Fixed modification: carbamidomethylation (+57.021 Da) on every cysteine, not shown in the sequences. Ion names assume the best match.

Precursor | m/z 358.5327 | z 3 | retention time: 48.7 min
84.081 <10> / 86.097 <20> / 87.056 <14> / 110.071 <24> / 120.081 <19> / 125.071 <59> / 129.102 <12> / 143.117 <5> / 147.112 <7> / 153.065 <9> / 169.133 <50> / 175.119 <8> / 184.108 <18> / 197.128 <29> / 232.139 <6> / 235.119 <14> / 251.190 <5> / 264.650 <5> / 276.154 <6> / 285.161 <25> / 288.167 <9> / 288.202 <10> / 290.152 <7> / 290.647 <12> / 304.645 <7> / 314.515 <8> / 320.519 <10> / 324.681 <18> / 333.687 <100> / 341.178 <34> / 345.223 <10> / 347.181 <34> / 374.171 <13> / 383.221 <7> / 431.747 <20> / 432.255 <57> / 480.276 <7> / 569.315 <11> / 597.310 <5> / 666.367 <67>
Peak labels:
* 175.12 = y1
* 232.14 = y2
* 345.22 = y3
* 432.26 = y4
* 569.32 = y5
* 285.16 = y5²⁺
* 666.37 = y6
* 333.69 = y6²⁺
* 383.22 = y7²⁺
* 431.75 = y8²⁺
* 288.17 = y8³⁺
* 480.28 = y9²⁺
* 320.52 = y9³⁺
* 276.15 = y5-H2O²⁺
* 324.68 = y6-H2O²⁺
* 87.06 = a1
* 184.11 = a2
* 169.13 = internal PV-CO
* 197.13 = internal PV
* 235.12 = internal PH
* 86.10 = immonium L/I
* 110.07 = immonium H
Suggested sequence: NPPVPHSLGR, probability 99%
Theoretical neutral mass: 1072.5778 Da; Intensity explained: 67%; Bonds covered: 9 of 9; From protein: Larval cuticle protein 1 (Lcp1, P02839); Residues: 17-26; Precursor neutral mass: 1072.576 Da; Order taken from the database: none

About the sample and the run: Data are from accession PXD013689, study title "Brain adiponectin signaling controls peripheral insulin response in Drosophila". The biological material was derived from Drosophila melanogaster. Co-immunoprecipitation mass spectrometry was used to find endogenous interactors of the Drosophila adiponectin receptor (AdipoR). Myc-tagged AdipoR was pulled down with anti-Myc beads from larvae that express it ubiquitously. Wild-type larvae and larvae expressing an unrelated Myc-tagged seven-pass membrane protein (Smo-myc) served as negative controls, and co-expression with human adiponectin served as a positive control, each in triplicate. Sample conditions: material: whole larvae lysate; extract: anti-Myc immunoprecipitation. Proteolysis: trypsin. Spectra were acquired on Q Exactive.